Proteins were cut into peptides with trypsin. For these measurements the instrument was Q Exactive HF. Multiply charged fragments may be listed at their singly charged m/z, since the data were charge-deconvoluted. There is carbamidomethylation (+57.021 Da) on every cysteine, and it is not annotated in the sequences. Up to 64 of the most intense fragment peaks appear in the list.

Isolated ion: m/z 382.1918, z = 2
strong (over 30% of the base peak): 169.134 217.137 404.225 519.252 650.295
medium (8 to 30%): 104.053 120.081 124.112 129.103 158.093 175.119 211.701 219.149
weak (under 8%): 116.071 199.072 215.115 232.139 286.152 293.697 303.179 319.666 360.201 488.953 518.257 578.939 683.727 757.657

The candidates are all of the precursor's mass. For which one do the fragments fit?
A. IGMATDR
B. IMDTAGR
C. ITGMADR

It's B: IMDTAGR. b and y ion matches: 2 for A, 6 for B and 2 for C.

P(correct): 0.99
Fragment assignments: 175.12 is y1; 232.14 is y2; 303.18 is y3; 404.23 is y4; 519.25 is y5; 650.30 is y6; 158.09 is y1-NH3; 215.12 is y2-NH3; 286.15 is y3-NH3; 217.14 is a2; 104.05 is imm. M